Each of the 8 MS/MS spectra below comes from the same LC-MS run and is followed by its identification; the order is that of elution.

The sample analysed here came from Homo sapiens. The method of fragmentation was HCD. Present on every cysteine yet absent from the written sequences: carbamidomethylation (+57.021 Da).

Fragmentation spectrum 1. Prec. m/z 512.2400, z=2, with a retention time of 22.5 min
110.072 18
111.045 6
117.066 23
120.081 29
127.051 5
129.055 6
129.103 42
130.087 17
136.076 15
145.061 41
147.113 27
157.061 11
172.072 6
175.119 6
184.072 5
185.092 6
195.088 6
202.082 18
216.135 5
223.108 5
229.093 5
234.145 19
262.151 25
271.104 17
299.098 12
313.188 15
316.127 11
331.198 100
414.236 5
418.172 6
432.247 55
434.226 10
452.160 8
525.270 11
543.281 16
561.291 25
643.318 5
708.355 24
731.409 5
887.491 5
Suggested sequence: SGGNFETPSK
Assignment confidence: very high, 99%
From protein: Occludin (OCLN, Q16625)
Location: 370-379
Organism: Homo sapiens
Fragment ions:
ion	m/z
a2	117.066
immonium F	120.081
b2-H2O	127.051
y1-H2O	129.103
y1-NH3	130.087
b2	145.061
y1	147.113
int(GN)	172.072
b3-H2O	184.072
int(PS)	185.092
b3	202.082
y2-H2O	216.135
int(GGN)	229.093
y2	234.145
b4-NH3	299.098
y3-H2O	313.188
b4	316.127
y3	331.198
y4-H2O	414.236
y4	432.247
y5-H2O	543.281
y5	561.291
y6	708.355

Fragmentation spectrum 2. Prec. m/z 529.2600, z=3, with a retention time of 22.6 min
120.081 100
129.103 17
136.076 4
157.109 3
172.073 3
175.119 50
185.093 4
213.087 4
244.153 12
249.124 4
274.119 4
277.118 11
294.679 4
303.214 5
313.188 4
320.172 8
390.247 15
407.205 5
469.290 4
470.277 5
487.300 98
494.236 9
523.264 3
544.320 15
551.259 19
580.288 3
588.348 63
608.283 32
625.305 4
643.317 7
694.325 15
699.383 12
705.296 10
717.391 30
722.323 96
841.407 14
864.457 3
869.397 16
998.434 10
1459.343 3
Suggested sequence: RYSSGGNFETPSKR
Assignment confidence: high, 90%
From protein: Occludin (OCLN, Q16625)
Location: 367-380
Organism: Homo sapiens
Fragment ions:
ion	m/z
immonium F	120.081
immonium Y	136.076
y1-H2O	157.109
int(GN)	172.073
y1	175.119
int(PS)	185.093
y4^2+	244.153
int(FE-CO)	249.124
int(FE)	277.118
y5^2+	294.679
y2	303.214
int(PSK)	313.188
b2	320.172
y3	390.247
b3	407.205
y4-H2O	469.290
y4-NH3	470.277
y4	487.300
b4	494.236
prec-H2O^3+	523.264
b5	551.259
a6	580.288
y5	588.348
b6	608.283
a7	694.325
y6-H2O	699.383
b7-NH3	705.296
y6	717.391
b7	722.323
y7	864.457
b8	869.397
b9	998.434

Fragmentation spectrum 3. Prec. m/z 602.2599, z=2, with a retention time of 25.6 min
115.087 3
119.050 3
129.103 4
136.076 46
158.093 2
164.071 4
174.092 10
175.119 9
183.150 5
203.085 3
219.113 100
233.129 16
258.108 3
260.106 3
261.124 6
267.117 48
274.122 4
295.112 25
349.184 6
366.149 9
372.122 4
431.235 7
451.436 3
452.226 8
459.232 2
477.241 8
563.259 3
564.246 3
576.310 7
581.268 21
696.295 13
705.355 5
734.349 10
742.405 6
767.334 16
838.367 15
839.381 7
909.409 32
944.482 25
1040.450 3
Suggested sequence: YMAAADEYNR
Assignment confidence: very high, 99%
From protein: Occludin (OCLN, Q16625)
Location: 474-483
Organism: Homo sapiens
Fragment ions:
ion	m/z
immonium Y	136.076
y1-NH3	158.093
y1	175.119
int(MA)	203.085
int(AAD)	258.108
a2	267.117
int(MAA)	274.122
b2	295.112
b3	366.149
y3	452.226
y4-H2O	563.259
y4-NH3	564.246
y4	581.268
y5	696.295
y6	767.334
y7	838.367
y8	909.409
y9	1040.450

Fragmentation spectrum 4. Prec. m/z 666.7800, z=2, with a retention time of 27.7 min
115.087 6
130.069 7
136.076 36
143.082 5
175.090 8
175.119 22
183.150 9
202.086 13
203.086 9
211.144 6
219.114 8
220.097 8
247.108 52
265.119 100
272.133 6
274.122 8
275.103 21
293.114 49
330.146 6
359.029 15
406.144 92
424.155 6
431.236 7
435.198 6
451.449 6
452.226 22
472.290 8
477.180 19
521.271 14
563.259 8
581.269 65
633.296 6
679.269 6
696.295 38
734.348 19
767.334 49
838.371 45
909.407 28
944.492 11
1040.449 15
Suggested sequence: EYMAAADEYNR
Assignment confidence: very high, 99%
From protein: Occludin (OCLN, Q16625)
Location: 473-483
Organism: Homo sapiens
Fragment ions:
ion	m/z
int(AA-CO)	115.087
immonium Y	136.076
int(AA)	143.082
int(MA-CO)	175.090
y1	175.119
int(MA)	203.086
a2	265.119
y2-NH3	272.133
int(MAA)	274.122
b2-H2O	275.103
b2	293.114
b3-H2O	406.144
b3	424.155
y3-NH3	435.198
y3	452.226
b4-H2O	477.180
y4-H2O	563.259
y4	581.269
y5-NH3	679.269
y5	696.295
y6	767.334
y7	838.371
y8	909.407
y9	1040.449

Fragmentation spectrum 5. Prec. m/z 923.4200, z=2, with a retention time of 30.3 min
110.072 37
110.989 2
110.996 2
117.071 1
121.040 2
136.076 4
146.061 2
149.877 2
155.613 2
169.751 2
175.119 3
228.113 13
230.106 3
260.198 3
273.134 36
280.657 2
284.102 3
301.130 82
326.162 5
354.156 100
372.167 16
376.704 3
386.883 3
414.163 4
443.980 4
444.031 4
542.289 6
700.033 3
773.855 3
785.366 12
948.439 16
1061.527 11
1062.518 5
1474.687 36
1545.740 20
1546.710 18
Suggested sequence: HYAPSNDIYGGEMHVR
Assignment confidence: high, 90%
From protein: Occludin (OCLN, Q16625)
Location: 21-36
Organism: Homo sapiens
Fragment ions:
ion	m/z
immonium H	110.072
immonium Y	136.076
y1	175.119
a2	273.134
b2	301.130
b3-H2O	354.156
b3	372.167
int(PSND)	414.163
y4	542.289
y7	785.366
y8	948.439
y9	1061.527
y13	1474.687
y14	1545.740

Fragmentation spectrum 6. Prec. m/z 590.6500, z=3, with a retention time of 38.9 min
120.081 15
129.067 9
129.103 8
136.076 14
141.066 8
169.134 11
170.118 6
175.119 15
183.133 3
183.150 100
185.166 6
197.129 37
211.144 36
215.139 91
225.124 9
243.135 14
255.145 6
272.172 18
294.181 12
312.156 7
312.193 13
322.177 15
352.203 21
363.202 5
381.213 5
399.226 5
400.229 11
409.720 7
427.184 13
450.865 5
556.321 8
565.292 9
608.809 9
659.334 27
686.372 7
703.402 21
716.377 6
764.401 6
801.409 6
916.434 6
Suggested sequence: ELPLTSPVDDFRQPR
Assignment confidence: high, 90%
From protein: Occludin (OCLN, Q16625)
Location: 353-367
Organism: Homo sapiens
Fragment ions:
ion	m/z
immonium F	120.081
int(PV-CO)	169.134
y1	175.119
int(LP-CO)	183.150
int(PV)	197.129
int(LP)	211.144
a2	215.139
b2-H2O	225.124
b2	243.135
y2-NH3	255.145
y2	272.172
int(PVD)	312.156
a3	312.193
b3-H2O	322.177
y5^2+	352.203
int(PLTS)	399.226
y3	400.229
y6^2+	409.720
int(PVDD)	427.184
y9^2+	565.292
y10^2+	608.809
y11^2+	659.334
y5-NH3	686.372
y5	703.402
y13^2+	764.401
y6-NH3	801.409
y7-NH3	916.434

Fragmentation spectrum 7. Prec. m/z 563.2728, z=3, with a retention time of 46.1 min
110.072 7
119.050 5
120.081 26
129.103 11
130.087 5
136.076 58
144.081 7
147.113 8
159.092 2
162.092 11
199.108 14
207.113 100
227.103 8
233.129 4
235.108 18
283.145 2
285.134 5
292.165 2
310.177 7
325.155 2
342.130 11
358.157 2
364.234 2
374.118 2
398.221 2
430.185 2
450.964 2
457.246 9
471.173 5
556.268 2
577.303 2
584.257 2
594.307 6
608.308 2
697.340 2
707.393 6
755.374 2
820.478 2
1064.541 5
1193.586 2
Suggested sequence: SFYPEDEILHFYK
Assignment confidence: very high, 99%
From protein: Occludin (OCLN, Q16625)
Location: 45-57
Organism: Homo sapiens
Fragment ions:
ion	m/z
immonium H	110.072
immonium F	120.081
y1-H2O	129.103
y1-NH3	130.087
immonium Y	136.076
y1	147.113
int(PE-CO)	199.108
a2	207.113
int(PE)	227.103
b2	235.108
int(HF)	285.134
y2-H2O	292.165
y2	310.177
int(PED)	342.130
int(ILH)	364.234
int(EDE)	374.118
int(LHF)	398.221
y3	457.246
int(PEDE)	471.173
int(PEDEI)	584.257
y4	594.307
int(PEDEIL)	697.340
y5	707.393
y6	820.478
y8	1064.541
y9	1193.586

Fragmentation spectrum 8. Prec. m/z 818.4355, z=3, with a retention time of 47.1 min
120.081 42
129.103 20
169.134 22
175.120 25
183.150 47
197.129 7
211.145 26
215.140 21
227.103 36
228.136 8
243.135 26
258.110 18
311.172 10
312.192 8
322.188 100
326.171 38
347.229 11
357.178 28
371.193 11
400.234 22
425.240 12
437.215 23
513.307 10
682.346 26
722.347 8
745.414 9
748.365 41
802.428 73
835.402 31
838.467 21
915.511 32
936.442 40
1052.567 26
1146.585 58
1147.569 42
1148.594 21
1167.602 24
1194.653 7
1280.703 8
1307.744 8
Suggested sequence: KSTPVPEVVQELPLTSPVDDFR
Assignment confidence: high, 90%
From protein: Occludin (OCLN, Q16625)
Location: 343-364
Organism: Homo sapiens
Fragment ions:
ion	m/z
immonium F	120.081
y1	175.120
int(PLT)	312.192
y2	322.188
int(VPE)	326.171
int(VQE)	357.178
int(QEL)	371.193
int(VPEV)	425.240
y3	437.215
b5	513.307
int(PEVVQE)	682.346
y6	748.365
y7	835.402
b8	838.467
y8	936.442
y10	1146.585
b11	1194.653
b12	1307.744